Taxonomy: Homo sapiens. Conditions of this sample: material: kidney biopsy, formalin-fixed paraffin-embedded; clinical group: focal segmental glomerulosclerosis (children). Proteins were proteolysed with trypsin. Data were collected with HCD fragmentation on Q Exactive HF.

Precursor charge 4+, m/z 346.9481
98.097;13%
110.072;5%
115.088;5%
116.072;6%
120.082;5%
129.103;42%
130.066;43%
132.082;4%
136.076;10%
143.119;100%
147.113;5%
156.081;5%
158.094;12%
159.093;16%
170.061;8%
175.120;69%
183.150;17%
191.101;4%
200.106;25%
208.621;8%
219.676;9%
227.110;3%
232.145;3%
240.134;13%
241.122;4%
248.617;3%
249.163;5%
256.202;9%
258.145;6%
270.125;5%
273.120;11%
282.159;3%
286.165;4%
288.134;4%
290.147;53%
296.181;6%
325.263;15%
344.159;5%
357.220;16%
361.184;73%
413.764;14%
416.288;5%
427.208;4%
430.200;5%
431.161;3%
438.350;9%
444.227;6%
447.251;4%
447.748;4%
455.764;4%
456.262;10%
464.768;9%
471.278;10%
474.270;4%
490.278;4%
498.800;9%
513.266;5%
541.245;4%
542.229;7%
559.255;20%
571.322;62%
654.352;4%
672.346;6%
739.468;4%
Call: KEWDLK(+14.02)PIADR, probability 0.90
Mods: methylation on K6
Elemental formula: C63H101N17O18
Monoisotopic mass: 1383.7510 Da
Explained intensity: 51%
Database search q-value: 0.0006
Fragment ions:
- 158.09: y1-17
- 159.09: imm W
- 175.12: y1
- 240.13: b2-18
- 241.12: b2-17
- 256.20: int. LK(+14.02)
- 258.15: b2
- 273.12: y2-17
- 286.17: y5^2
- 290.15: y2
- 344.16: y3-17
- 357.22: y6^2
- 361.18: y3
- 413.76: y7^2
- 431.16: int. EWD
- 444.23: b3
- 447.25: b7-18^2
- 447.75: b7-17^2
- 456.26: y4-18
- 471.28: y8^2
- 474.27: y4
- 541.25: b4-18
- 542.23: b4-17
- 559.26: b4
- 571.32: y5
- 672.35: b5